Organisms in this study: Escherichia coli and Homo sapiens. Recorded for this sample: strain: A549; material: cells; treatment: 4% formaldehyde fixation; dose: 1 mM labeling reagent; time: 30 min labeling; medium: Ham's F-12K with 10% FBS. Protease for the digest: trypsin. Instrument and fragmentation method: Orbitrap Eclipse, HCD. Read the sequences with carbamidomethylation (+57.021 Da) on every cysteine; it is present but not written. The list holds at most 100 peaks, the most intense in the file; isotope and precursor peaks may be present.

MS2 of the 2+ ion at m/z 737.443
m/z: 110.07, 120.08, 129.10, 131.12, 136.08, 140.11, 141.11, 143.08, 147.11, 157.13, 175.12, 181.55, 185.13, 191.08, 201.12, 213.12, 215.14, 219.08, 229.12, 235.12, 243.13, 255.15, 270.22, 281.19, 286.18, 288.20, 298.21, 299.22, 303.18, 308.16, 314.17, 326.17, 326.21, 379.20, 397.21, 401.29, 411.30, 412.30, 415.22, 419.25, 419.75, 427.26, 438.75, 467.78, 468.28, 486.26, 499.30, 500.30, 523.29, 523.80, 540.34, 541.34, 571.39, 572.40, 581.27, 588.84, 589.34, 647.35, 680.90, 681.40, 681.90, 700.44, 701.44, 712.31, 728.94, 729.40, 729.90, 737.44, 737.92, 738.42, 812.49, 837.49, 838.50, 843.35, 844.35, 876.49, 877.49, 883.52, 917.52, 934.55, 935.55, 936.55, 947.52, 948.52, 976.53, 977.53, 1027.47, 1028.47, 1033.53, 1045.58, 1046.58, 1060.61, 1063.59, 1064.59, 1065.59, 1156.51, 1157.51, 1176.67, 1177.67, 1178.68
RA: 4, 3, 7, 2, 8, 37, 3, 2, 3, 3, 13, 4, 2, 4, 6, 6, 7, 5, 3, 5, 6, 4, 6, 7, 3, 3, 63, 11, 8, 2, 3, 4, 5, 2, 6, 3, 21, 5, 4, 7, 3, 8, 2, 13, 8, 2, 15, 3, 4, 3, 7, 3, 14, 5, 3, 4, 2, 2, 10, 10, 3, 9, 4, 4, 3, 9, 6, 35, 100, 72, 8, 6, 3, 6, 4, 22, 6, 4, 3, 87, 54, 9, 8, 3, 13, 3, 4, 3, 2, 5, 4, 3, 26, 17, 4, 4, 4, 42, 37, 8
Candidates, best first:
#1 LK(+56.03)LEPHEGLLLR, high, 90%
Modified residues: propionylation on K2
Molecular formula: C68H116N18O18
Calculated mass: 1472.8715 Da
Cleavages seen: 10 of 11
Protein match: Amino acid transporter heavy chain SLC3A2 (SLC3A2, P08195)
Organism: Homo sapiens
Precursor neutral mass: 1472.871 Da
Order not shown by the fragments: G8-L9
Peak identities:
m/z 934.55: y8
m/z 298.21: b2
m/z 935.55: y8 iso1
m/z 1176.67: y10
m/z 1177.67: y10 iso1
m/z 737.44: precursor^2
m/z 1063.59: y9
m/z 411.30: b3
m/z 1064.59: y9 iso1
m/z 571.39: y5
m/z 467.78: y8^2
m/z 175.12: y1
m/z 299.22: b2 iso1
m/z 680.90: y11^2
m/z 681.40: y11^2 iso1
m/z 936.55: y8 iso2
m/z 700.44: y6
m/z 1178.68: y10 iso2
m/z 468.28: y8^2 iso1
m/z 427.26: int. K(+56.03)LE
m/z 281.19: b2-NH3
m/z 419.25: y7^2
m/z 215.14: int. LE-CO
m/z 540.34: b4
m/z 270.22: a2
m/z 837.49: y7
m/z 243.13: int. LE
m/z 412.30: b3 iso1
m/z 572.40: y5 iso1
m/z 235.12: int. PH
m/z 1045.58: y9-H2O
m/z 588.84: y10^2
m/z 110.07: H immonium
m/z 1065.59: y9 iso2
m/z 523.29: y9-H2O^2
m/z 701.44: y6 iso1
m/z 1046.58: y9-H2O iso1
m/z 401.29: y3
m/z 419.75: y7^2 iso1
m/z 523.80: y9-H2O^2 iso1
m/z 917.52: y8-NH3
m/z 288.20: y2
m/z 838.50: y7 iso1
m/z 728.94: precursor-NH3^2
m/z 541.34: b4 iso1
m/z 681.90: y11^2 iso2
m/z 589.34: y10^2 iso1
m/z 647.35: int. PHEGLL